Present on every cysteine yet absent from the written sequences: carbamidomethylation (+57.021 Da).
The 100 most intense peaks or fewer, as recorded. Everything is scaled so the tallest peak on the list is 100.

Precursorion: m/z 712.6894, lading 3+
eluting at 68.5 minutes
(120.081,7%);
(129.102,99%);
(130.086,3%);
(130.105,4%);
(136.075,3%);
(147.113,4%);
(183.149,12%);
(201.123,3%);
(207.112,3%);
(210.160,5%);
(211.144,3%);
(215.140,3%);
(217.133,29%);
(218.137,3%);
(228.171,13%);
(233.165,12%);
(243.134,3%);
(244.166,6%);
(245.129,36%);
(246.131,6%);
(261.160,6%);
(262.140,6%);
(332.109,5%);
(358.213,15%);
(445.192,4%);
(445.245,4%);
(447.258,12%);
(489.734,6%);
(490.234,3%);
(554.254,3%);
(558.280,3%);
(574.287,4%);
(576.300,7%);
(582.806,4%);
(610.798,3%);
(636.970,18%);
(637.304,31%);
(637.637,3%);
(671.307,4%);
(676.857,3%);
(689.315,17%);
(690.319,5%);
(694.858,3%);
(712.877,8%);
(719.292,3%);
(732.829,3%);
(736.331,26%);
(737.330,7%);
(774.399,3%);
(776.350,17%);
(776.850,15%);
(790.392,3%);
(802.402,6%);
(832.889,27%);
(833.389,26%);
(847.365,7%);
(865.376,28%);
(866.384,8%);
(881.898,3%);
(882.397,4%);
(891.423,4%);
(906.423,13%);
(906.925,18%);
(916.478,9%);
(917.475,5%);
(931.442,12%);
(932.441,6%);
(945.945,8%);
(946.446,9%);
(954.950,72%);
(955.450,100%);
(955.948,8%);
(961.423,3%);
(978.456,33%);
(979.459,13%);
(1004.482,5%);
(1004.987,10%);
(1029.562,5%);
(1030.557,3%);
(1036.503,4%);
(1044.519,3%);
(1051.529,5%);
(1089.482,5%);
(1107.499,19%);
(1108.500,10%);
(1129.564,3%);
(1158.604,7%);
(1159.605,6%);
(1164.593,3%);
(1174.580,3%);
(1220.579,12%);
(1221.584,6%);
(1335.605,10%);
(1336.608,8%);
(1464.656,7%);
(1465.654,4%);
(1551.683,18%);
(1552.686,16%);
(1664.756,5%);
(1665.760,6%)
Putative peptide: KVPFISEDLELECEGKDK
Reliability: very high
Modified residues: only the fixed ones | Elemental formula: C93H150N22O33S | Monoisotopic mass: 2135.0456 Da | Precursor error: +0.3 ppm | Backbone bonds with an ion: 16 of 17 | Species: Pisum sativum | Stretches of unproven order: G15-K16
Fragment annotation:
  147.11 y1+
  262.14 y2+
  447.26 y4+
  576.30 y5+
  736.33 y6+
  865.38 y7+
  978.46 y8+
  489.73 y8++
  1107.50 y9+
  554.25 y9++
  1220.58 y10+
  610.80 y10++
  1335.61 y11+
  1464.66 y12+
  732.83 y12++
  1551.68 y13+
  776.35 y13++
  1664.76 y14+
  832.89 y14++
  906.42 y15++
  954.95 y16++
  636.97 y16+++
  1004.48 y17++
  228.17 b2+
  916.48 b8+
  1029.56 b9+
  1158.60 b10+
  129.10 y1-H2O+
  130.09 y1-NH3+
  847.37 y7-H2O+
  961.42 y8-NH3+
  1089.48 y9-H2O+
  945.95 y16-H2O++
  210.16 b2-H2O+
  211.14 b2-NH3+
  201.12 internal IS
  215.14 internal LE-CO
  217.13 internal PF-CO
  233.17 internal FI-CO
  243.13 internal LE
  245.13 internal PF
  261.16 internal FI
  332.11 internal SED
  358.21 internal PFI
  445.19 internal ISED
  445.25 internal PFIS
  574.29 internal PFISE
  689.32 internal PFISED
  120.08 Imm-F
  130.11 y1-H2O+ isotope
  218.14 internal PF-CO isotope
  246.13 internal PF isotope
  490.23 y8++ isotope
  637.30 y16+++ isotope
  637.64 y16+++ 2nd isotope
  690.32 internal PFISED isotope
  737.33 y6+ isotope
  776.85 y13++ isotope
  833.39 y14++ isotope
  866.38 y7+ isotope
  906.93 y15++ isotope
  917.48 b8+ isotope
  946.45 y16-H2O++ isotope
  955.45 y16++ isotope
  955.95 y16++ 2nd isotope
  979.46 y8+ isotope
  1004.99 y17++ isotope
  1030.56 b9+ isotope
  1108.50 y9+ isotope
  1159.61 b10+ isotope
  1221.58 y10+ isotope
  1336.61 y11+ isotope
  1465.65 y12+ isotope
  1552.69 y13+ isotope
  1665.76 y14+ isotope

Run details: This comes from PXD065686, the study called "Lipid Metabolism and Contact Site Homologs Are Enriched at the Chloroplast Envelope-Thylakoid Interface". Origin (species): Lathyrus oleraceus. Experimental condition: material: chloroplast membrane fraction; extract: sucrose gradient membrane fraction, in-gel tryptic digest. Digestion was done with trypsin. MS instrument: Orbitrap Eclipse.